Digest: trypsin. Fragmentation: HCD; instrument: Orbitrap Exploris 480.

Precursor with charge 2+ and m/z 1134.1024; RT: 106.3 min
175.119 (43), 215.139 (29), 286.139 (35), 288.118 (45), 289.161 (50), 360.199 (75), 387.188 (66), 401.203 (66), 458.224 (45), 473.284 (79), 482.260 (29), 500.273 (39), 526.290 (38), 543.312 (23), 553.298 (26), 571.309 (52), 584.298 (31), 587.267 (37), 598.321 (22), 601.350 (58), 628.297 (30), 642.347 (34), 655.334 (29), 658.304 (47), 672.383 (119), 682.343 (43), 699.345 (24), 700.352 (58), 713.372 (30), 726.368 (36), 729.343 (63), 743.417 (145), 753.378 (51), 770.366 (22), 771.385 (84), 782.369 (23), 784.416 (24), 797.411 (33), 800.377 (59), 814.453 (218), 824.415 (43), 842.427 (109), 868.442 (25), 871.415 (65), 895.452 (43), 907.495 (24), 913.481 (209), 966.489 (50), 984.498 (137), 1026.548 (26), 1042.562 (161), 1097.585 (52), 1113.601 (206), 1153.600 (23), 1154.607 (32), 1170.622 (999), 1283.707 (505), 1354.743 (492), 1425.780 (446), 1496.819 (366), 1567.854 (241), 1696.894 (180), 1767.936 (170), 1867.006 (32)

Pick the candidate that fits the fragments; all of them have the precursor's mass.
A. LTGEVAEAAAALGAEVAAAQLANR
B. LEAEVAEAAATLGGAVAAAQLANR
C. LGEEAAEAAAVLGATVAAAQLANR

A

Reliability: 0.99
Annotation: 175.12 y(1) +R | 289.16 y(2) +N | 360.20 y(3) +A | 473.28 y(4) +L | 672.38 y(6) +AQ | 743.42 y(7) +A | 814.45 y(8) +A | 1042.56 y(10) +EV | 1113.60 y(11) +A | 1170.62 y(12) +G | 1283.71 y(13) +L | 1354.74 y(14) +A | 1425.78 y(15) +A | 1496.82 y(16) +A | 1567.85 y(17) +A | 1696.89 y(18) +E | 1767.94 y(19) +A | 1867.01 y(20) +V | 215.14 b(2) +LT | 401.20 b(4) +GE | 500.27 b(5) +V | 571.31 b(6) +A | 700.35 b(7) +E | 771.39 b(8) +A | 842.43 b(9) +A | 984.50 b(11) +AA | 1097.59 b(12) +L | 1154.61 b(13) +G | 1153.60 y(12)-17 | 482.26 b(5)-18 | 553.30 b(6)-18 | 682.34 b(7)-18 | 753.38 b(8)-18 | 824.42 b(9)-18 | 895.45 b(10)-18 | 966.49 b(11)-18 | 543.31 a(6) | 286.14 GEV internal | 288.12 TGE internal | 387.19 TGEV internal